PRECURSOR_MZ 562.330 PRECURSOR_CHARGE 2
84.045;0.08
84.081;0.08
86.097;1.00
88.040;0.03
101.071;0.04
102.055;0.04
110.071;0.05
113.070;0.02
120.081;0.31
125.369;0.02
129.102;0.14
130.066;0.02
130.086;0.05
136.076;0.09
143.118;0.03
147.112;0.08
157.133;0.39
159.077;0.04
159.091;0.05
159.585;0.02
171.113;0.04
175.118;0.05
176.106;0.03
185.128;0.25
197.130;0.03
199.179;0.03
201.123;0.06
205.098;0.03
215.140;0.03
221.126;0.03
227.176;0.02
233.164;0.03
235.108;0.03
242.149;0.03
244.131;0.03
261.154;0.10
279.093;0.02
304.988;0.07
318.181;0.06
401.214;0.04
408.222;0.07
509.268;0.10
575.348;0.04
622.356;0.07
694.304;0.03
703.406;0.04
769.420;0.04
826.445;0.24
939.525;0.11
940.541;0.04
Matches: {"ALIGFLTFNK": "99%"}
Elemental formula: C55H86N12O13; Calculated mass: 1122.6437 Da; Explained intensity: 75%; Observed mass: 1122.645 Da
Peak annotations:
84.045;0.08 none
84.081;0.08 imm(K-NH3)
86.097;1.00 imm(L/I)
88.040;0.03 none
101.071;0.04 none
102.055;0.04 none
110.071;0.05 none
113.070;0.02 none
120.081;0.31 imm(F)
125.369;0.02 none
129.102;0.14 y1-H2O
130.066;0.02 none
130.086;0.05 y1-NH3
136.076;0.09 none
143.118;0.03 internal IG-CO
147.112;0.08 y1
157.133;0.39 a2
159.077;0.04 none
159.091;0.05 none
159.585;0.02 none
171.113;0.04 internal IG
175.118;0.05 none
176.106;0.03 none
185.128;0.25 b2
197.130;0.03 none
199.179;0.03 internal LI-CO
201.123;0.06 none
205.098;0.03 internal GF
215.140;0.03 internal LT
221.126;0.03 none
227.176;0.02 internal LI
233.164;0.03 none
235.108;0.03 none
242.149;0.03 none
244.131;0.03 y2-NH3
261.154;0.10 y2
279.093;0.02 none
304.988;0.07 none
318.181;0.06 internal IGF
401.214;0.04 none
408.222;0.07 y3
509.268;0.10 y4
575.348;0.04 none
622.356;0.07 y5
694.304;0.03 none
703.406;0.04 none
769.420;0.04 y6
826.445;0.24 y7
939.525;0.11 y8
940.541;0.04 none

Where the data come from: Digestion was done with trypsin. Run on Q Exactive HF-X, fragmented with HCD.